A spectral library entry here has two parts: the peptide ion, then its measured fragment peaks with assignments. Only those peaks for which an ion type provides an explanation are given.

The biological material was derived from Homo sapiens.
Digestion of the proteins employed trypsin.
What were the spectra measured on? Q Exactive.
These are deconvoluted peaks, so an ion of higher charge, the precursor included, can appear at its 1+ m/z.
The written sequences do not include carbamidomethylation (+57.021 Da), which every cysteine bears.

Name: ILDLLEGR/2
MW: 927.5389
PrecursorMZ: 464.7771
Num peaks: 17
112.087 2 R-NH3 immonium
158.092 4 y_1-NH3
175.118 8 y_1
199.180 49 a_2
201.123 6 int. LD-CO
215.113 3 y_2-NH3
227.175 11 b_2
229.117 8 int. LD
232.139 17 y_2
243.133 3 int. LE
342.200 17 b_3
361.182 11 y_3
474.265 19 y_4
587.348 39 y_5
685.348 4 y_6-NH3
702.375 100 y_6
815.459 38 y_7
Chance of being right: 0.99

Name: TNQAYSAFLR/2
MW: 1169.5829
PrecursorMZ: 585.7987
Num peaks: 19
101.071 34 Q immonium
120.080 28 F immonium
136.075 26 Y immonium
175.118 36 y_1
199.072 12 b_2-NH3
216.097 37 b_2
243.108 8 int. NQ
271.174 7 y_2-NH3
288.201 8 y_2
327.131 14 b_3-NH3
344.155 14 b_3
435.270 19 y_3
506.306 13 y_4
593.338 57 y_5
756.400 100 y_6
827.437 88 y_7
937.486 16 y_8-H2O
938.477 20 y_8-NH3
955.498 54 y_8
Chance of being right: 0.99

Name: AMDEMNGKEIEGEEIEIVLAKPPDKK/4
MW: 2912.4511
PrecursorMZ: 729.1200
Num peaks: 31
102.056 18 E immonium
104.054 12 M immonium
129.103 44 y_1-H2O
130.086 8 y_1-NH3
147.113 11 y_1
175.090 64 a_2
185.165 4 int. IV-CO
186.124 9 int. GK
187.071 8 int. EG
200.140 6 int. AK
203.085 18 b_2
213.160 4 int. IV
215.139 13 int. EI-CO
243.134 14 int. EI
245.077 18 int. DE
247.075 7 int. MD
275.208 19 y_2
310.140 7 int. PPD
316.113 10 int. EGE
318.111 10 b_3
376.117 4 int. MDE
438.235 24 int. KPPD
487.287 7 y_4
566.327 14 y_5-H2O
584.341 100 y_5
712.435 15 y_6
783.473 30 y_7
896.558 41 y_8
995.624 32 y_9
1006.394 8 b_9
1108.699 7 y_10
Chance of being right: 0.99